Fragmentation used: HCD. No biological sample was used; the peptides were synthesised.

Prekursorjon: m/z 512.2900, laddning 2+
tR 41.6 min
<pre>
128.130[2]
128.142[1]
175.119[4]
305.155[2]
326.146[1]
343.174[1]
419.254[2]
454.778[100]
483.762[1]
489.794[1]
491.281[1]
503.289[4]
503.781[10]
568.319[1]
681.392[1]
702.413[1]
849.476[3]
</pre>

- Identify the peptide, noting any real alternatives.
  1. DARLFVFR | firm, 99%

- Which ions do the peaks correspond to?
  {"175.119": "y1", "305.155": "y2-NH3", "326.146": "b3-NH3", "343.174": "b3", "419.254": "y6++", "454.778": "y7++", "503.289": "precursor-H2O++", "503.781": "precursor-NH3++", "568.319": "y4", "849.476": "b7"}

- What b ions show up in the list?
  b3 and b7.

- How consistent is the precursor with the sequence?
  From the calculated m/z, 512.2904, an error of -0.7 ppm follows.